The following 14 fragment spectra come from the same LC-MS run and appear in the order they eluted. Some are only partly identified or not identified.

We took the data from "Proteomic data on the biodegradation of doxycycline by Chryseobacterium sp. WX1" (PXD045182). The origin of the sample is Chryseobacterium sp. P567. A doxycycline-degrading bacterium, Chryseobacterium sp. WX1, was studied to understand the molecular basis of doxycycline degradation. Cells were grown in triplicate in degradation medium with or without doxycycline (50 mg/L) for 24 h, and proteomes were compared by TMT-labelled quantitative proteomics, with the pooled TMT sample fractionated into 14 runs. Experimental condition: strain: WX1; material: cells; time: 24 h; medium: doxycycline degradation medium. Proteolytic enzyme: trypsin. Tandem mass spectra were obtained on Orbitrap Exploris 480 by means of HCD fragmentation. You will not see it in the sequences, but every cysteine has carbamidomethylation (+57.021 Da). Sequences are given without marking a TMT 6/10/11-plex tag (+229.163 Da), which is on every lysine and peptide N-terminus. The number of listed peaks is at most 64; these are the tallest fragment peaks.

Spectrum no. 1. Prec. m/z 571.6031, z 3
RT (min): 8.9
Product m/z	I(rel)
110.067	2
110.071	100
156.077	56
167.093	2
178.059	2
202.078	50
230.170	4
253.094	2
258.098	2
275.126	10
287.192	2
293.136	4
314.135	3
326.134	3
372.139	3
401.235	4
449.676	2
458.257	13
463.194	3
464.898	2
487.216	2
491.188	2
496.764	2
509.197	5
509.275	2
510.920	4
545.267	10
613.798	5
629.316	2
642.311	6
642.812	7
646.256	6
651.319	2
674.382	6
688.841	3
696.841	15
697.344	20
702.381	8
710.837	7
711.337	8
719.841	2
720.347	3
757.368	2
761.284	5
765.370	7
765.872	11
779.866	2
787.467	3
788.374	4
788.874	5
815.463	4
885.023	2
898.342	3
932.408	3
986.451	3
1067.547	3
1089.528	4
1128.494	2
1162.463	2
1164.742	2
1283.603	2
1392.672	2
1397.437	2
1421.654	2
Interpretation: unknown

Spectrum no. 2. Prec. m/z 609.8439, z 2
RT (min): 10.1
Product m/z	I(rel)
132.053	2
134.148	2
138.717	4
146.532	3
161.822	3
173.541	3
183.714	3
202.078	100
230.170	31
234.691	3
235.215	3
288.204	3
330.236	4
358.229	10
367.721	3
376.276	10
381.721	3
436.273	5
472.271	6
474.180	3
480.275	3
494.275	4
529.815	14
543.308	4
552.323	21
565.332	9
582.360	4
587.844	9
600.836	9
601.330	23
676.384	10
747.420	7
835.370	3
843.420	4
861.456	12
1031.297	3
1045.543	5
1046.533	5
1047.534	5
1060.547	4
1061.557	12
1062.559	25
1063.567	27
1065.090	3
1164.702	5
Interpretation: QNAGNEK (prob. 0.55); or something else (prob. 0.45)
Peak annotations: 230.170 (intact tag) | 330.236 (a1) | 358.229 (b1) | 376.276 (y1) | 472.271 (b2) | 543.308 (b3) | 600.836 (parent-H2O^2) | 601.330 (parent-NH3^2) | 676.384 (y4) | 747.420 (y5) | 843.420 (b6) | 861.456 (y6)

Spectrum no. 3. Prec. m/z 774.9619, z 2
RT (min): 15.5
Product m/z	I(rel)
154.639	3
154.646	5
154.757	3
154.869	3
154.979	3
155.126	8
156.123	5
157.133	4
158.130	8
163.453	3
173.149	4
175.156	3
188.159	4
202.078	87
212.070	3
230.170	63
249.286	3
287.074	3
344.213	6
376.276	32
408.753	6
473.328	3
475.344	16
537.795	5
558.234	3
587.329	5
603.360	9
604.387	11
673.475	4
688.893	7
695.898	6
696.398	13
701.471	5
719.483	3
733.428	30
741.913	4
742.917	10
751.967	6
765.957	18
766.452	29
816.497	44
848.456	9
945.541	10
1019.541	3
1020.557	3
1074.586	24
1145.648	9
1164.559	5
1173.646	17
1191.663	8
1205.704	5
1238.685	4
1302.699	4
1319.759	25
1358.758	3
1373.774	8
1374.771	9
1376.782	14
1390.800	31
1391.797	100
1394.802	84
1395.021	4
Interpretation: NKDEEVK (prob. 0.95)
Monoisotopic mass: 1547.9128 Da
Error: -2.3 ppm
Matched intensity: 39%
Peak annotations: 230.170 (intact tag) | 344.213 (b1) | 376.276 (y1) | 475.344 (y2) | 537.795 (b5^2) | 587.329 (b6^2) | 603.360 (y6^2) | 604.387 (y3) | 673.475 (a2) | 701.471 (b2) | 733.428 (y4) | 765.957 (parent-H2O^2) | 766.452 (parent-NH3^2) | 816.497 (b3) | 848.456 (y5) | 945.541 (b4) | 1074.586 (b5) | 1173.646 (b6) | 1205.704 (y6)

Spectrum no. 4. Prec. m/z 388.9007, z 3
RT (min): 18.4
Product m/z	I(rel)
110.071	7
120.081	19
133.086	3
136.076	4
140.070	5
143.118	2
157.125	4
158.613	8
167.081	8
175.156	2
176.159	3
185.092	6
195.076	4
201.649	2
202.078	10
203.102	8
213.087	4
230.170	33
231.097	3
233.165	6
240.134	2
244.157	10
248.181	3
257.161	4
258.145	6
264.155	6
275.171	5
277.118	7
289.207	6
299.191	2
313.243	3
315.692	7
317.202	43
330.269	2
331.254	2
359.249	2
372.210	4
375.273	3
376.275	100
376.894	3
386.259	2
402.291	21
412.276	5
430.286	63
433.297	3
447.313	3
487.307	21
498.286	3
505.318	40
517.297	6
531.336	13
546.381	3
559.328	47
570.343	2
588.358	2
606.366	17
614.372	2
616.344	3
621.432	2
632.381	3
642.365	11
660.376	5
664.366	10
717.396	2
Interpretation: unknown

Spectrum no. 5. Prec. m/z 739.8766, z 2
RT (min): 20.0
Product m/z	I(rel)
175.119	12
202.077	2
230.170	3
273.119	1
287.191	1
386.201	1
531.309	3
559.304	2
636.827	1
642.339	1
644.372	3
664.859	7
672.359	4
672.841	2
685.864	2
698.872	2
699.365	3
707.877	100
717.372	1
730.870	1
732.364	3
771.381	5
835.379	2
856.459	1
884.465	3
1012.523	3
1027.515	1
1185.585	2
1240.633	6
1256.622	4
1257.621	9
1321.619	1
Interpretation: GTGNM[Oxidation]ELQLDR (prob. 0.90)
Monoisotopic mass: 1477.7398 Da
Error: -0.8 ppm
Matched intensity: 77%
Peak annotations: 175.119 (y1) | 230.170 (intact tag) | 273.119 (y2-NH3) | 287.191 (b1) | 386.201 (y3-NH3) | 531.309 (a4) | 559.304 (b4) | 642.339 (b5-CH4SO) | 644.372 (y5) | 707.877 (parent-CH4SO^2) | 730.870 (parent-H2O^2) | 771.381 (b6-CH4SO) | 835.379 (b6) | 884.465 (b7-CH4SO) | 1012.523 (b8-CH4SO) | 1027.515 (y9-CH4SO) | 1240.633 (b10-CH4SO)

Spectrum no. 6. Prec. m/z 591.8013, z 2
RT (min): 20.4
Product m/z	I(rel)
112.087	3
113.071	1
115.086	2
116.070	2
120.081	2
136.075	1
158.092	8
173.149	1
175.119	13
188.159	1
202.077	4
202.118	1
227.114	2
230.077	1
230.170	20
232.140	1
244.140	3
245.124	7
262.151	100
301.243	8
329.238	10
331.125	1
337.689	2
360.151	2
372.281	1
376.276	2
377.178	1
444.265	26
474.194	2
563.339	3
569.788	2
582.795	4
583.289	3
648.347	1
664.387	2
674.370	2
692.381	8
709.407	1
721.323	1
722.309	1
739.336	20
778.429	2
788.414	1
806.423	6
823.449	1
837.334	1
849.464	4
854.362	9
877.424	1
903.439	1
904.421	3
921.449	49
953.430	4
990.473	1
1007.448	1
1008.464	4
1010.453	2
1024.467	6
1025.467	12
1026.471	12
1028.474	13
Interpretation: VDFTNDSR (prob. 0.90)
Monoisotopic mass: 1181.5880 Da
Error: +0.1 ppm
Matched intensity: 79%
Peak annotations: 112.087 (immonium R-NH3) | 120.081 (immonium F) | 158.092 (y1-NH3) | 175.119 (y1) | 230.077 (internal ND) | 230.170 (intact tag) | 244.140 (y2-H2O) | 245.124 (y2-NH3) | 262.151 (y2) | 301.243 (a1) | 329.238 (b1) | 331.125 (internal TND) | 360.151 (y3-NH3) | 377.178 (y3) | 444.265 (b2) | 474.194 (y4-NH3) | 563.339 (a3) | 582.795 (parent-H2O^2) | 583.289 (parent-NH3^2) | 664.387 (a4) | 674.370 (b4-H2O) | 692.381 (b4) | 721.323 (y6-H2O) | 722.309 (y6-NH3) | 739.336 (y6) | 778.429 (a5) | 788.414 (b5-H2O) | 806.423 (b5) | 837.334 (y7-NH3) | 854.362 (y7) | 903.439 (b6-H2O) | 904.421 (b6-NH3) | 921.449 (b6) | 990.473 (b7-H2O)

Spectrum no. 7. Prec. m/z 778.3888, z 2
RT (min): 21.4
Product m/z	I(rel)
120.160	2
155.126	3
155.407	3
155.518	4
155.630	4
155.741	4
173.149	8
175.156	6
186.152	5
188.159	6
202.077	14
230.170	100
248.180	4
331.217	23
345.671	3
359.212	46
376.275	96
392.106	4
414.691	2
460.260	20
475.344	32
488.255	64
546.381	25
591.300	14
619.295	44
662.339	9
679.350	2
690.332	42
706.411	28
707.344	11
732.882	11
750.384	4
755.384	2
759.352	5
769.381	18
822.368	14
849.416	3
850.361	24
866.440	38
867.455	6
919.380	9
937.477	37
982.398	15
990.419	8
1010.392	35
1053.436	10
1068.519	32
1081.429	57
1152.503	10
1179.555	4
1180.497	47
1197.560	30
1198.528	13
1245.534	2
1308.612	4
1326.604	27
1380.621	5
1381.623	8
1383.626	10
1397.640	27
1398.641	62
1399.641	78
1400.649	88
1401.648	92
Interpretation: EEMACCAVK (prob. 0.99)
Monoisotopic mass: 1554.7610 Da
Error: +1.3 ppm
Matched intensity: 63%
Peak annotations: 230.170 (intact tag) | 331.217 (a1) | 359.212 (b1) | 376.275 (y1) | 392.106 (internal ACC) | 460.260 (a2) | 475.344 (y2) | 488.255 (b2) | 546.381 (y3) | 591.300 (a3) | 619.295 (b3) | 662.339 (a4) | 690.332 (b4) | 706.411 (y4) | 769.381 (parent-H2O^2) | 822.368 (a5) | 849.416 (y5-NH3) | 850.361 (b5) | 866.440 (y5) | 937.477 (y6) | 982.398 (a6) | 1010.392 (b6) | 1053.436 (a7) | 1068.519 (y7) | 1081.429 (b7) | 1152.503 (a8) | 1179.555 (y8-H2O) | 1180.497 (b8) | 1197.560 (y8)

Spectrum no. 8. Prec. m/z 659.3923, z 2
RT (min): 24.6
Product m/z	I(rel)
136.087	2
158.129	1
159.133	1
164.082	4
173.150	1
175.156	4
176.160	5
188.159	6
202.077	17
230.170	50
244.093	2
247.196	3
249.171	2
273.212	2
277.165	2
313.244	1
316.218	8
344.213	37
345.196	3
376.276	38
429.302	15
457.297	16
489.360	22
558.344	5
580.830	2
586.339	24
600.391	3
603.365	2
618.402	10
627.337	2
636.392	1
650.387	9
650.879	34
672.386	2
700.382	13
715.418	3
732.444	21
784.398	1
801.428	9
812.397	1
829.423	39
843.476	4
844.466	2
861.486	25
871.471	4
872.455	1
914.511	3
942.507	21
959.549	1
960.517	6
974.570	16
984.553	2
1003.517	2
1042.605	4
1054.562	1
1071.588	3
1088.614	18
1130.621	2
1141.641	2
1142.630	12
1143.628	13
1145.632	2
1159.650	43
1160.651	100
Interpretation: NIENEIK (prob. 0.95)
Monoisotopic mass: 1316.7706 Da
Error: -0.4 ppm
Matched intensity: 61%
Peak annotations: 230.170 (intact tag) | 244.093 (internal EN) | 316.218 (a1) | 344.213 (b1) | 376.276 (y1) | 429.302 (a2) | 457.297 (b2) | 489.360 (y2) | 558.344 (a3) | 586.339 (b3) | 600.391 (y3-H2O) | 618.402 (y3) | 650.387 (parent-H2O^2) | 650.879 (parent-NH3^2) | 672.386 (a4) | 700.382 (b4) | 715.418 (y4-NH3) | 732.444 (y4) | 801.428 (a5) | 812.397 (b5-NH3) | 829.423 (b5) | 843.476 (y5-H2O) | 844.466 (y5-NH3) | 861.486 (y5) | 914.511 (a6) | 942.507 (b6) | 974.570 (y6)

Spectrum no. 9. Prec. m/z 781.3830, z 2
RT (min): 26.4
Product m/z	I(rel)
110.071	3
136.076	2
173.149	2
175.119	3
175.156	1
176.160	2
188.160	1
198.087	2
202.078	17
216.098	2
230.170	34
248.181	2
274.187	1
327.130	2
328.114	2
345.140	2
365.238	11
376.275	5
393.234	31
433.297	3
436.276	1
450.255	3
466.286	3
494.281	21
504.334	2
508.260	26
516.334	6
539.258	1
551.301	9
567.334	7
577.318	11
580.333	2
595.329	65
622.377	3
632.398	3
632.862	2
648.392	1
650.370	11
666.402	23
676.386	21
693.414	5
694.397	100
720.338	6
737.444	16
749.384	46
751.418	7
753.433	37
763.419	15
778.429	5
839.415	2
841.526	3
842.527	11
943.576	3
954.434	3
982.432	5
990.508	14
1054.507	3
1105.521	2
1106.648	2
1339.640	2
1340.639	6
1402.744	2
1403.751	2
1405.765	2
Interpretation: YDPDFDM[Oxidation]GK (prob. 0.80); or something else (prob. 0.20)
Peak annotations: 136.076 (immonium Y) | 230.170 (intact tag) | 365.238 (a1) | 376.275 (y1) | 393.234 (b1) | 433.297 (y2) | 508.260 (b2) | 516.334 (y3-CH4SO) | 577.318 (a3) | 580.333 (y3) | 720.338 (b4) | 749.384 (parent-CH4SO^2) | 778.429 (y5-CH4SO) | 954.434 (a6) | 982.432 (b6) | 990.508 (y7-CH4SO) | 1054.507 (y7)

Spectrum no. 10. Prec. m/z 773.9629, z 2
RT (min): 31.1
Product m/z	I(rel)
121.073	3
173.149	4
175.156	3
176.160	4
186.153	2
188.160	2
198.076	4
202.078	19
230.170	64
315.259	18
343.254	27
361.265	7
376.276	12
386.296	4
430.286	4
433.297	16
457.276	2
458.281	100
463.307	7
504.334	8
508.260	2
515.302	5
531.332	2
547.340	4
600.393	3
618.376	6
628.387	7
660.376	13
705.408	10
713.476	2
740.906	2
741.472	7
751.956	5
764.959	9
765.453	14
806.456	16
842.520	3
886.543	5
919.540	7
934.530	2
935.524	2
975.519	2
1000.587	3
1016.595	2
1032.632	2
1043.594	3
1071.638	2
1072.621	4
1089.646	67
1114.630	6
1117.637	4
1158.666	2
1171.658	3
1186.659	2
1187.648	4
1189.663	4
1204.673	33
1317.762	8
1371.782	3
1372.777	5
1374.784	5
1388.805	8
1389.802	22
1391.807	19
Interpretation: ISTEILNNGK (prob. 0.95)
Monoisotopic mass: 1545.9132 Da
Error: -1.3 ppm
Matched intensity: 38%
Peak annotations: 230.170 (intact tag) | 315.259 (a1) | 343.254 (b1) | 376.276 (y1) | 430.286 (b2) | 433.297 (y2) | 531.332 (b3) | 547.340 (y3) | 660.376 (b4) | 764.959 (parent-H2O^2) | 765.453 (parent-NH3^2) | 886.543 (b6) | 1000.587 (b7) | 1016.595 (y7) | 1114.630 (b8) | 1117.637 (y8) | 1171.658 (b9) | 1186.659 (y9-H2O) | 1187.648 (y9-NH3) | 1204.673 (y9)

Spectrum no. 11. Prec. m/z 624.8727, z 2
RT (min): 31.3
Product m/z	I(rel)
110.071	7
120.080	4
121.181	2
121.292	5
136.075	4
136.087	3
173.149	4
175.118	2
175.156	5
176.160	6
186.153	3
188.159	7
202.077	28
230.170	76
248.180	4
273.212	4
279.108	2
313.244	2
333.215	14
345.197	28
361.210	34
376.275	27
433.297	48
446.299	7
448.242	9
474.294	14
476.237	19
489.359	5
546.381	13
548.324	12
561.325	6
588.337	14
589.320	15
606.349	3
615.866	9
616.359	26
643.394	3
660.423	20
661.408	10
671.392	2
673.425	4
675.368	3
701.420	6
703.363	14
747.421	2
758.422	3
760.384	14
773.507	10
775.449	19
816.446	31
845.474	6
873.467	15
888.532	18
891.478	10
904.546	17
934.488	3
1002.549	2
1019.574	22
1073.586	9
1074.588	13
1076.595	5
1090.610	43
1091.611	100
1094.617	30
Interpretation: DMLNGLK (prob. 0.90)
Monoisotopic mass: 1247.7313 Da
Error: -0.4 ppm
Matched intensity: 37%
Peak annotations: 230.170 (intact tag) | 345.197 (b1) | 376.275 (y1) | 448.242 (a2) | 476.237 (b2) | 489.359 (y2) | 546.381 (y3) | 561.325 (a3) | 589.320 (b3) | 615.866 (parent-H2O^2) | 616.359 (parent-NH3^2) | 643.394 (y4-NH3) | 660.423 (y4) | 675.368 (a4) | 703.363 (b4) | 760.384 (b5) | 773.507 (y5) | 845.474 (a6) | 873.467 (b6) | 904.546 (y6)

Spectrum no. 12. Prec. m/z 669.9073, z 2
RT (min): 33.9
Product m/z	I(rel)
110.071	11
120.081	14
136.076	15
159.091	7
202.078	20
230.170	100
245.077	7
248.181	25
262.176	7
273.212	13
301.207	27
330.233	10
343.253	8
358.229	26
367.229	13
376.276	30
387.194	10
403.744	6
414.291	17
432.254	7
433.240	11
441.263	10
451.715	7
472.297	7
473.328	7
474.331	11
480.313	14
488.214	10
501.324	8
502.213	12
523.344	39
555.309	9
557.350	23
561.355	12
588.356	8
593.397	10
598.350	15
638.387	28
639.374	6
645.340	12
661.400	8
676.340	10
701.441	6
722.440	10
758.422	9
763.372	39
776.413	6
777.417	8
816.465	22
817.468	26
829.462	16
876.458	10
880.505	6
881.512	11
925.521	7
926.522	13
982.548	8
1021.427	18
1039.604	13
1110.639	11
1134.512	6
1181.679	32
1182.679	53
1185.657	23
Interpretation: ALSSIDFK (prob. 0.95)
Monoisotopic mass: 1337.7960 Da
Error: +3.0 ppm
Matched intensity: 31%
Peak annotations: 120.081 (immonium F) | 230.170 (intact tag) | 273.212 (a1) | 301.207 (b1) | 367.229 (y4-H2O^2) | 376.276 (y1) | 414.291 (b2) | 473.328 (a3) | 501.324 (b3) | 523.344 (y2) | 588.356 (b4) | 701.441 (b5) | 816.465 (b6) | 925.521 (y6)

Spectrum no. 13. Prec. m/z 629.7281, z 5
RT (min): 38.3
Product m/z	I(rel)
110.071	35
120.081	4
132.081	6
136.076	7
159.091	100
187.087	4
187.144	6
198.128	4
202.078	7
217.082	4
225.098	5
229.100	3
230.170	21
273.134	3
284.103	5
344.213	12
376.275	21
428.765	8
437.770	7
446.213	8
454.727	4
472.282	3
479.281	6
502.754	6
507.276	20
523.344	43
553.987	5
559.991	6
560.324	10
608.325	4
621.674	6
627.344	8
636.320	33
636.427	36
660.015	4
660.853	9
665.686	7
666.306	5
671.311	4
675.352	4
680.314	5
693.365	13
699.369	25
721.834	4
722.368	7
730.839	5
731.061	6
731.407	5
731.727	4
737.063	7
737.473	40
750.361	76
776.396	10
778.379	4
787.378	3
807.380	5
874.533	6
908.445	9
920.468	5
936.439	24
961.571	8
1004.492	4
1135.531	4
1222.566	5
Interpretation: NYENWLTDSDKPMMSHTLFK (prob. 0.99)
Monoisotopic mass: 3143.6029 Da
Error: +0.4 ppm
Matched intensity: 80%
Peak annotations: 110.071 (immonium H) | 120.081 (immonium F) | 136.076 (immonium Y) | 159.091 (immonium W) | 217.082 (internal TD) | 225.098 (internal SH) | 229.100 (internal PM) | 230.170 (intact tag) | 344.213 (b1) | 376.275 (y1) | 428.765 (y5-H2O^2) | 437.770 (y5^2) | 472.282 (y6-H2O^2) | 479.281 (a2) | 507.276 (b2) | 523.344 (y2) | 559.991 (y10^3) | 560.324 (internal SDK) | 608.325 (a3) | 627.344 (y12^3) | 636.320 (b3) | 636.427 (y3) | 660.853 (y9^2) | 665.686 (y13^3) | 675.352 (internal DSDK) | 699.369 (y14^3) | 722.368 (a4) | 737.063 (y15^3) | 737.473 (y4) | 750.361 (b4) | 874.533 (y5) | 908.445 (a5) | 936.439 (b5) | 961.571 (y6)

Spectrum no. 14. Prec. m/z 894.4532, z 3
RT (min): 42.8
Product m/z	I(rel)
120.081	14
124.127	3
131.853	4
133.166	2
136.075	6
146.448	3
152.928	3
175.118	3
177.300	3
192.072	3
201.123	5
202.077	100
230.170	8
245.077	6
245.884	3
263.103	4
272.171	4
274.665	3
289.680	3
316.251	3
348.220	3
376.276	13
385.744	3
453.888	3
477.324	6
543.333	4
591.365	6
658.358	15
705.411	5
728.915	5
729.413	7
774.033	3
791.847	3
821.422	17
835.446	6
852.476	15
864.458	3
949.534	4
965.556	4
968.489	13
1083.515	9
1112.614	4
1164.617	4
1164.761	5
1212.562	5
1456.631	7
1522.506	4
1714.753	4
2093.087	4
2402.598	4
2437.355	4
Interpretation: DVVDYFDEEDLFIFNNTK (prob. 0.99)
Monoisotopic mass: 2680.3314 Da
Error: +2.4 ppm
Matched intensity: 42%
Peak annotations: 120.081 (immonium F) | 136.075 (immonium Y) | 230.170 (intact tag) | 376.276 (y1) | 477.324 (y2) | 543.333 (b3) | 591.365 (y3) | 658.358 (b4) | 705.411 (y4) | 821.422 (b5) | 835.446 (y5-NH3) | 852.476 (y5) | 965.556 (y6) | 968.489 (b6) | 1083.515 (b7) | 1112.614 (y7) | 1212.562 (b8) | 1456.631 (b10)